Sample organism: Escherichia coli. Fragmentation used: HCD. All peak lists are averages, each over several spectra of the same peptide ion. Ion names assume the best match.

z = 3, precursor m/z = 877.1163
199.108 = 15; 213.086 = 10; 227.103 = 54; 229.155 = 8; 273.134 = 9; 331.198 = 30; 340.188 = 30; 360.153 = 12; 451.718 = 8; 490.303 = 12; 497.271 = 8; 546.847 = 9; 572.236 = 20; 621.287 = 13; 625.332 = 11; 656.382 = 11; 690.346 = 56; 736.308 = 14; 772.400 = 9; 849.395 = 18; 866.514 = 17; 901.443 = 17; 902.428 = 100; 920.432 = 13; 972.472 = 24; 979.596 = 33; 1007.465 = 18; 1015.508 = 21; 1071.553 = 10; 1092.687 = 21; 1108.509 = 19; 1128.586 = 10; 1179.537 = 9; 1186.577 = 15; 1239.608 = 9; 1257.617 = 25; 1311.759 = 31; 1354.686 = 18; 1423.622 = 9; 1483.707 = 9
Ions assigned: 273.134 -> a2 | 656.382 -> y11^2 | 1311.759 -> y11
Best hit: NWQQLWMETTPGWLNSLQLKR, 60%